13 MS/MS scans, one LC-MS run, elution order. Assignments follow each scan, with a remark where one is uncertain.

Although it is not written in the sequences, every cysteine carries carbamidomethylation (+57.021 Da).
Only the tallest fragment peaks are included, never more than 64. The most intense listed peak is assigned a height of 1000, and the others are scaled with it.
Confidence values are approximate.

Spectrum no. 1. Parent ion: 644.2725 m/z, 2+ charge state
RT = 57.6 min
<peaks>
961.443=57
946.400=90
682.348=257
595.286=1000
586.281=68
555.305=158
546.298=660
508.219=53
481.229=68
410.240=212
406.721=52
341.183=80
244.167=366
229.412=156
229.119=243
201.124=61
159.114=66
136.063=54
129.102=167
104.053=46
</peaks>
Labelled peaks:
y1-H2O	129.102
a2	201.124
b2	229.119
y2	244.167
y4-H3PO4	410.240
y8-H3PO4²⁺	481.229
y4	508.219
p-H3PO4²⁺	595.286
b6-H3PO4	682.348
b8-H3PO4	946.400
y8-H3PO4	961.443
ID: VEVERS[Phospho]PS[Phospho]PK
Certainty: highly likely, 90%
Chemical formula: C48H84N14O23P2
Theoretical neutral mass: 1286.5309 Da
Explained intensity: 66%
Backbone bonds with an ion: 3 of 9

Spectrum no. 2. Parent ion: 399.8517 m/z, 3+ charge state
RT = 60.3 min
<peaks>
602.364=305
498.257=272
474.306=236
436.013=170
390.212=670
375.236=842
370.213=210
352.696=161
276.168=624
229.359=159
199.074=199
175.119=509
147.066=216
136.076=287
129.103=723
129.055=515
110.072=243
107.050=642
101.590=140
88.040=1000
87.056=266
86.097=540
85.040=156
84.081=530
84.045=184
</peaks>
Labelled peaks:
immonium Q-NH3	84.045
a1	87.056
immonium H	110.072
immonium Y	136.076
y1	175.119
y2	276.168
y6²⁺	370.213
y3	375.236
y4	474.306
y5	602.364
ID: NYT[Phospho]HQVVTR
Certainty: about even, 55%
Runners-up: NY[Phospho]THQVVTR - about even, 45%
The fragments leave the site open.

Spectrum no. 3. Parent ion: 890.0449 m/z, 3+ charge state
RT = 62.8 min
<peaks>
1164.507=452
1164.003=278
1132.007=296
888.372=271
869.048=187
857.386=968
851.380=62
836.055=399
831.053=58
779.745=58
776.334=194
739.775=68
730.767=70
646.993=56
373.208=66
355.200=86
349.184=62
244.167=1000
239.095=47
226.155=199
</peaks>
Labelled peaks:
y2-H2O	226.155
y2	244.167
y3-H2O	355.200
y3	373.208
p-H3PO4³⁺	857.386
y19²⁺	1132.007
b20-H3PO4²⁺	1164.003
b20-H3PO4²⁺ iso1	1164.507
ID: [Acetyl]-M[Oxidation]ESEDEESRRPQTTSS[Phospho]GHLEPK
Certainty: less likely, 15%
Runners-up: [Acetyl]-M[Oxidation]ESEDEESRRPQTTS[Phospho]SGHLEPK - less likely, 15%; [Acetyl]-M[Oxidation]ESEDEES[Phospho]RRPQTTSSGHLEPK - less likely, 15%; [Acetyl]-M[Oxidation]ESEDEESRRPQTT[Phospho]SSGHLEPK - less likely, 5%
The fragments leave the site open.

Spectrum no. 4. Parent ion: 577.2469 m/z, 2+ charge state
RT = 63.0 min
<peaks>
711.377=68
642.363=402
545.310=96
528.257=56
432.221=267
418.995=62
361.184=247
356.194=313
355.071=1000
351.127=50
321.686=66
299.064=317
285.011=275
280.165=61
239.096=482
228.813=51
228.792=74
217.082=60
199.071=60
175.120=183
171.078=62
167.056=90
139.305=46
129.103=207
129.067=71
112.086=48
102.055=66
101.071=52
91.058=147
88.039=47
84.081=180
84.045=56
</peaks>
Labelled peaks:
immonium E-H2O	84.045
a2	101.071
immonium E	102.055
immonium R-NH3	112.086
b2	129.067
y1	175.120
y6²⁺	321.686
y7-H3PO4²⁺	356.194
y3	361.184
y4	432.221
p-H3PO4²⁺	528.257
y5	545.310
y6	642.363
y7-H3PO4	711.377
ID: AGSES[Phospho]PLAGER
Certainty: almost certain, 98%
Chemical formula: C43H73N14O21P
Theoretical neutral mass: 1152.4812 Da
Explained intensity: 38%
Backbone bonds with an ion: 6 of 10

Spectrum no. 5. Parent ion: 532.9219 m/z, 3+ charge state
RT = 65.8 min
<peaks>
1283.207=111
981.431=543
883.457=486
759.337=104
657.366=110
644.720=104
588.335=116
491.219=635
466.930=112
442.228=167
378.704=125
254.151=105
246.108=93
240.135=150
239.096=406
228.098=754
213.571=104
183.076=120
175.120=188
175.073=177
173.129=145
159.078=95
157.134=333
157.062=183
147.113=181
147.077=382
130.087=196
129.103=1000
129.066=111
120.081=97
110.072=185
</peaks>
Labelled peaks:
y1-H2O	129.103
y1-NH3	130.087
a2	147.077
y1	147.113
b2-H2O	157.062
int(SA)	159.078
b2	175.073
b3-H2O	228.098
b3	246.108
y8-H3PO4²⁺	442.228
y8²⁺	491.219
y5	588.335
y6-H3PO4	657.366
y8-H3PO4	883.457
y8	981.431
ID: SSALGTVPES[Phospho]PSEKK
Certainty: highly likely, 85%
Chemical formula: C64H110N17O28P
Theoretical neutral mass: 1595.7444 Da
Explained intensity: 67%
Backbone bonds with an ion: 5 of 14

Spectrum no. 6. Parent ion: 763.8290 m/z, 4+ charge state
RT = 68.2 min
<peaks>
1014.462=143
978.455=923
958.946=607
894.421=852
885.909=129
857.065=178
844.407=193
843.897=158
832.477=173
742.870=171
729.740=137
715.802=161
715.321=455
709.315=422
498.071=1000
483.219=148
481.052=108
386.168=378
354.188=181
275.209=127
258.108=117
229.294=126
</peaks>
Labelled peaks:
int(QE)	258.108
y2	275.209
b4-H3PO4	386.168
b5-H3PO4	483.219
b7-H3PO4	709.315
y13²⁺	742.870
y7	832.477
y15²⁺	843.897
y23³⁺	857.065
y16-NH3²⁺	885.909
y16²⁺	894.421
y17²⁺	958.946
y18-NH3²⁺	1014.462
ID: TSQS[Phospho]PPESNQETSDAHNQSDAMNQLKK
Certainty: more likely than not, 70%
Runners-up: TS[Phospho]QSPPESNQETSDAHNQSDAMNQLKK - less likely, 10%; T[Phospho]SQSPPESNQETSDAHNQSDAMNQLKK - less likely, 5%
The fragments leave the site open.

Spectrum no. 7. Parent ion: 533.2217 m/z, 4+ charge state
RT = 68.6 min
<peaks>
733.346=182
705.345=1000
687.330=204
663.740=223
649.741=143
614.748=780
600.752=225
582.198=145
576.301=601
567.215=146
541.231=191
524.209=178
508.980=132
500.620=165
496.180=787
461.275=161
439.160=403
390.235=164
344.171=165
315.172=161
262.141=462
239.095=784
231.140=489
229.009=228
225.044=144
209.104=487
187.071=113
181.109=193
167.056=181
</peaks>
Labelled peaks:
a2	181.109
int(AD)	187.071
b2	209.104
y4²⁺	231.140
y2	262.141
y6-H2O²⁺	344.171
y3	390.235
b4	439.160
y4	461.275
b5	496.180
b6	567.215
y5	576.301
b11²⁺	582.198
b12-H3PO4²⁺	614.748
b12²⁺	663.740
y6-H2O	687.330
y6	705.345
y13-H3PO4²⁺	733.346
ID: HADDGADS[Phospho]AKDYVEDAKDK
Certainty: almost certain, 99%
Chemical formula: C84H129N24O39P
Theoretical neutral mass: 2128.8586 Da
Explained intensity: 73%
Backbone bonds with an ion: 11 of 18

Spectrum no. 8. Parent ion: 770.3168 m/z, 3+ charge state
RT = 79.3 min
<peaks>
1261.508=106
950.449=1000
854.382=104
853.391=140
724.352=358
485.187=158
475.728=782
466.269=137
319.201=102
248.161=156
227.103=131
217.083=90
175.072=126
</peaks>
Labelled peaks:
b2	175.072
int(TD)	217.083
int(EP)	227.103
y2	248.161
y3	319.201
y4	466.269
y8²⁺	475.728
int(EPEE)	485.187
y6	724.352
y7	853.391
y15-H3PO4²⁺	854.382
y8	950.449
b12-H3PO4	1261.508
ID: SSTDLNKSS[Phospho]DDEPEEEFATK
Certainty: about even, 40%
Runners-up: SSTDLNKS[Phospho]SDDEPEEEFATK - less likely, 35%; SST[Phospho]DLNKSSDDEPEEEFATK - less likely, 10%
The fragments leave the site open.

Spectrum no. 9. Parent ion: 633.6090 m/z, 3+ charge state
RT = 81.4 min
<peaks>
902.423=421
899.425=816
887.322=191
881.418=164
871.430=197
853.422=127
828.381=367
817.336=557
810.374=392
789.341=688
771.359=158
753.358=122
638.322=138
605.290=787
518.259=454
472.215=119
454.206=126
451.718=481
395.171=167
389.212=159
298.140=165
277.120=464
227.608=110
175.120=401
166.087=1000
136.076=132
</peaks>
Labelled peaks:
y1	175.120
b4-H2O²⁺	227.608
y3	389.212
y7-H3PO4²⁺	395.171
y8-H3PO4²⁺	451.718
b4-H2O	454.206
b4	472.215
y4	518.259
y5	605.290
b6-H2O	638.322
b7-H2O	753.358
b7	771.359
y7-H3PO4	789.341
b8-H2O	810.374
b8	828.381
a9	871.430
b9-H2O	881.418
y7	887.322
b9	899.425
y8-H3PO4	902.423
ID: EADRIADGALS[Phospho]DSEVDR
Certainty: almost certain, 99%
Chemical formula: C72H120N23O35P
Theoretical neutral mass: 1897.8055 Da
Explained intensity: 73%
Backbone bonds with an ion: 9 of 16

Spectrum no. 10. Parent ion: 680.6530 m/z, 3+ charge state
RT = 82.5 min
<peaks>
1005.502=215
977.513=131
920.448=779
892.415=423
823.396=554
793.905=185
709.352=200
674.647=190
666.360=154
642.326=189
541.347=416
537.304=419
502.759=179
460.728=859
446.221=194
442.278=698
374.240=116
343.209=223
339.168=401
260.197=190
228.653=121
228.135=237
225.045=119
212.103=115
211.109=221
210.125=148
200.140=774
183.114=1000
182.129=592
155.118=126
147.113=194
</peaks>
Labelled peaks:
y1	147.113
a2	200.140
b2-H2O	210.125
b2-NH3	211.109
int(PN)	212.103
b2	228.135
y2	260.197
b3-H2O	339.168
y3	374.240
y8²⁺	460.728
y4	537.304
p-H2O³⁺	674.647
y6	709.352
y7	823.396
y8	920.448
ID: QVEPERTS[Phospho]IPNGDYNLK
Certainty: about even, 60%
Runners-up: QVEPERT[Phospho]SIPNGDYNLK - less likely, 35%
The fragments leave the site open.

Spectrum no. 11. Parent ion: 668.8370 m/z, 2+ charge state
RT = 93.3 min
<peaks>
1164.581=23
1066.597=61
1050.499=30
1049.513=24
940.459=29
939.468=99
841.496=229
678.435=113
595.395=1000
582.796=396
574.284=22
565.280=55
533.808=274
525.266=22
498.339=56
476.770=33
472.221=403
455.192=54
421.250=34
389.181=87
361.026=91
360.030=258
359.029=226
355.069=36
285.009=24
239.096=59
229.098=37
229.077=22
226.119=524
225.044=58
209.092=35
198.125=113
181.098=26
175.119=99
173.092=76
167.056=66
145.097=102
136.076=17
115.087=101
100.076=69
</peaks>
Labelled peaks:
immonium Y	136.076
a2	145.097
b2	173.092
y1	175.119
int(PQ-CO)	198.125
int(PQ)	226.119
int(PQY)	389.181
y7-H3PO4²⁺	421.250
y4	498.339
y8-H2O²⁺	525.266
y9-H3PO4²⁺	533.808
y9-NH3²⁺	574.284
y9²⁺	582.796
y5	595.395
y6-H3PO4	678.435
y7-H3PO4	841.496
y7	939.468
y8-H2O	1049.513
y8-NH3	1050.499
y9-H3PO4	1066.597
y9	1164.581
ID: ATPQYT[Phospho]PPLIR
Certainty: almost certain, 99%
Chemical formula: C58H94N15O19P
Theoretical neutral mass: 1335.6588 Da
Explained intensity: 67%
Backbone bonds with an ion: 5 of 10

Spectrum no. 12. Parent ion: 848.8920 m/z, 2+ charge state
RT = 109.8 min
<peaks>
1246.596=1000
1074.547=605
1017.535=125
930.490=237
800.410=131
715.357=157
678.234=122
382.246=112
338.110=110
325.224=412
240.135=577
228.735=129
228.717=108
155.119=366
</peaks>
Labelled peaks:
b3-H3PO4	240.135
b3	338.110
y8	930.490
y9	1017.535
y10	1074.547
y12	1246.596
ID: VAS[Phospho]IGDGSGEVDEILR
Certainty: highly likely, 90%
Chemical formula: C67H114N19O30P
Theoretical neutral mass: 1695.7717 Da
Explained intensity: 63%
Backbone bonds with an ion: 5 of 15

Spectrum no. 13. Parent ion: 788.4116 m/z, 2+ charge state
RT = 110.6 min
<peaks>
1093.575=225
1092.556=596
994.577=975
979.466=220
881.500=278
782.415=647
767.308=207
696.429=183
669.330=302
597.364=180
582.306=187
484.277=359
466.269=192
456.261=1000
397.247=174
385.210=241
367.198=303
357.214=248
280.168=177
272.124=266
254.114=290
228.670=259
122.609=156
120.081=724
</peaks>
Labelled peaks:
b3-H2O	254.114
b3	272.124
a4	357.214
b4-H2O	367.198
b4	385.210
int(PSLV)	397.247
y4	456.261
b5-H2O	466.269
b5	484.277
y6-H3PO4	582.306
b6	597.364
y7-H3PO4	669.330
b7	696.429
y7	767.308
y8-H3PO4	782.415
y9-H3PO4	881.500
y9	979.466
y10-H3PO4	994.577
y10	1092.556
ID: SPSLVLVISGS[Phospho]PSPR
Certainty: highly likely, 85%
Runners-up: SPSLVLVIS[Phospho]GSPSPR - less likely, 5%
The fragments leave the site open.
Chemical formula: C66H115N18O24P
Theoretical neutral mass: 1574.8069 Da
Explained intensity: 82%
Backbone bonds with an ion: 7 of 14

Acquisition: The analysed material came from Caenorhabditis elegans. Conditions of this sample: material: whole animals, neuronal proteins labelled by TurboID; genotype: pan-neuronal pkc-1(A160E) gain of function; pan-neuronal TurboID; time: young adult; extract: streptavidin-enriched proteins, phosphopeptides. For digestion, trypsin was used. Spectra were recorded on Q Exactive HF using HCD fragmentation.